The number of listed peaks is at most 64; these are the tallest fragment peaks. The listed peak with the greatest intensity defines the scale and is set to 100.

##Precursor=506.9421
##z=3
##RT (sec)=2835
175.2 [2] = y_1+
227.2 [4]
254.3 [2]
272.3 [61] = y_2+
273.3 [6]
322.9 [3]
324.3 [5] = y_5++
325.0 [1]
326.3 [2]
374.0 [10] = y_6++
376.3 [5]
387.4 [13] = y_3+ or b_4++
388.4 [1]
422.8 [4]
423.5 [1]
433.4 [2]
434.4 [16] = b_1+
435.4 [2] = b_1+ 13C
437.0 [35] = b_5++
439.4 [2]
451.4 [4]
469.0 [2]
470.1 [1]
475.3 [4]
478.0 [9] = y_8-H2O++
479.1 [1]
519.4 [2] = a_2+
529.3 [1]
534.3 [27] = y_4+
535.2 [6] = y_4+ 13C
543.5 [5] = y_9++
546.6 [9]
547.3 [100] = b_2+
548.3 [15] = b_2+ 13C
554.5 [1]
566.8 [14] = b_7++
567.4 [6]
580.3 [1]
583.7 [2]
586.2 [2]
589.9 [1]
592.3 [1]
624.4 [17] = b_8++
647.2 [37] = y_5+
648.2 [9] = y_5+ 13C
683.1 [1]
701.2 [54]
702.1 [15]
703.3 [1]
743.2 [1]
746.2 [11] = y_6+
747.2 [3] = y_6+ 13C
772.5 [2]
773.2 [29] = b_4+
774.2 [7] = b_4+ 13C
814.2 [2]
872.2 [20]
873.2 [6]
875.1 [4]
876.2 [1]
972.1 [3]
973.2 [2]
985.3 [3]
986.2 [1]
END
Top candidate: [iTRAQ8plex]-EIPEVLM[Oxidation]DPR - 0.99
Formula: C59[13C]7H111N16[15N]O21S
Monoisotopic mass: 1517.8066 Da
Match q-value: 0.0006
Stretches of unproven order: P3-E4

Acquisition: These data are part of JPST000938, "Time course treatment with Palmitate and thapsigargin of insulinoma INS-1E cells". The sample under study is from Rattus rattus. Experimental condition: material: INS-1E insulinoma cells; strain: INS-1E. Proteolytic enzyme: trypsin. Fragment spectra were generated by CID and measured on LTQ Orbitrap Velos. Low-resolution MS/MS; allow 0.5 m/z on fragment masses.